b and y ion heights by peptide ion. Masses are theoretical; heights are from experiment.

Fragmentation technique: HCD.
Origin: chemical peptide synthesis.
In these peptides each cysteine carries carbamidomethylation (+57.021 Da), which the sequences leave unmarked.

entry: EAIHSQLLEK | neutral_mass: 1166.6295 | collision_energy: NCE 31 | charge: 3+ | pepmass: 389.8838
1. [147.113,100.0] <y1>
2. [195.123,11.9] <y3(2+)>
3. [201.087,1.9] <b2>
4. [251.665,2.9] <y4(2+)>
5. [276.155,67.7] <y2>
6. [427.740,49.5] <y7(2+)>
7. [451.230,3.6] <b4>
8. [484.282,14.6] <y8(2+)>
9. [502.324,46.5] <y4>
10. [519.801,7.9] <y9(2+)>
11. [630.382,2.1] <y5>
12. [666.321,1.5] <b6>
13. [717.414,23.1] <y6>
14. [779.405,1.1] <b7>
15. [854.473,3.0] <y7>
16. [892.489,0.4] <b8>

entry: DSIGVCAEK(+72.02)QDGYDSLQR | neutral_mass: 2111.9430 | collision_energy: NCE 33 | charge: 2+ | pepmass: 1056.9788
1. [175.119,28.9] <y1>
2. [203.066,10.8] <b2>
3. [303.178,26.5] <y2>
4. [316.150,15.1] <b3>
5. [373.172,68.5] <b4>
6. [416.262,10.7] <y3>
7. [472.240,10.4] <b5>
8. [503.294,90.4] <y4>
9. [618.321,28.6] <y5>
10. [781.384,15.1] <y6>
11. [838.405,100.0] <y7>
12. [953.432,64.1] <y8>
13. [1081.491,59.8] <y9>
14. [1281.607,77.6] <y10>
15. [1410.650,60.8] <y11>
16. [1481.687,51.0] <y12>
17. [1797.807,5.0] <y15>

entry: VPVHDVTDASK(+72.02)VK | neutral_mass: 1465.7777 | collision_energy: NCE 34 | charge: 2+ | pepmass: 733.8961
1. [147.113,28.5] <y1>
2. [197.128,33.5] <b2>
3. [246.181,18.5] <y2>
4. [296.197,5.7] <b3>
5. [433.256,10.1] <b4>
6. [446.297,5.8] <y3>
7. [533.329,12.7] <y4>
8. [548.283,19.5] <b5>
9. [586.301,100.0] <y10(2+)>
10. [604.366,28.3] <y5>
11. [635.836,7.7] <y11(2+)>
12. [647.351,9.9] <b6>
13. [684.362,68.2] <y12(2+)>
14. [719.393,8.3] <y6>
15. [820.441,27.5] <y7>
16. [863.426,10.7] <b8>
17. [919.509,28.4] <y8>
18. [934.463,14.1] <b9>
19. [1021.495,6.6] <b10>
20. [1034.536,57.7] <y9>
21. [1171.595,34.3] <y10>
22. [1221.611,5.3] <b11>
23. [1270.664,22.3] <y11>
24. [1320.679,4.1] <b12>

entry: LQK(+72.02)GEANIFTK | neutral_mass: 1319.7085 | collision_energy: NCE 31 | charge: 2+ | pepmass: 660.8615
1. [147.113,81.0] <y1>
2. [242.150,92.8] <b2>
3. [248.160,90.3] <y2>
4. [395.229,46.2] <y3>
5. [442.266,37.5] <b3>
6. [499.287,4.8] <b4>
7. [508.313,7.9] <y4>
8. [540.290,34.6] <y9(2+)>
9. [587.809,3.7] <b10(2+)>
10. [604.320,12.3] <y10(2+)>
11. [622.356,13.1] <y5>
12. [628.330,5.4] <b5>
13. [693.393,26.6] <y6>
14. [699.367,0.5] <b6>
15. [813.410,9.3] <b7>
16. [822.436,14.8] <y7>
17. [879.457,96.2] <y8>
18. [926.494,5.9] <b8>
19. [1073.563,2.9] <b9>
20. [1079.573,100.0] <y9>

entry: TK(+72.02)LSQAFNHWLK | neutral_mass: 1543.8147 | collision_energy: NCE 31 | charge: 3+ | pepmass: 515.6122
1. [147.113,100.0] <y1>
2. [260.197,21.9] <y2>
3. [292.171,5.3] <y4(2+)>
4. [302.171,76.2] <b2>
5. [349.193,21.9] <y5(2+)>
6. [415.255,25.7] <b3>
7. [422.727,10.2] <y6(2+)>
8. [446.276,30.9] <y3>
9. [458.245,4.1] <y7(2+)>
10. [502.287,17.6] <b4>
11. [522.275,27.4] <y8(2+)>
12. [550.280,7.3] <b9(2+)>
13. [565.791,41.2] <y9(2+)>
14. [583.335,21.5] <y4>
15. [622.333,36.4] <y10(2+)>
16. [630.346,11.9] <b5>
17. [643.320,3.5] <b10(2+)>
18. [697.378,32.7] <y5>
19. [699.862,1.2] <b11(2+)>
20. [701.383,7.6] <b6>
21. [722.391,18.4] <y11(2+)>
22. [844.446,35.9] <y6>
23. [915.484,48.2] <y7>
24. [1043.542,2.4] <y8>
25. [1130.574,10.3] <y9>

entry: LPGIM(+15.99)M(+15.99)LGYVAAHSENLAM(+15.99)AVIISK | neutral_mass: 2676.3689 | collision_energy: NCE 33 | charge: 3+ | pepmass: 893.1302
1. [147.113,22.1] <y1>
2. [211.144,6.2] <b2>
3. [268.166,12.5] <b3>
4. [347.229,7.4] <y3>
5. [381.250,5.9] <b4>
6. [460.313,5.7] <y4>
7. [528.285,18.0] <b5>
8. [559.381,4.5] <y5>
9. [630.419,4.3] <y6>
10. [646.350,6.2] <y12(2+)>
11. [1008.489,24.0] <b9>
12. [1109.539,100.0] <b21(2+)>
13. [1249.632,5.2] <b12>
14. [1291.693,6.5] <y12>
15. [1570.826,24.1] <y15>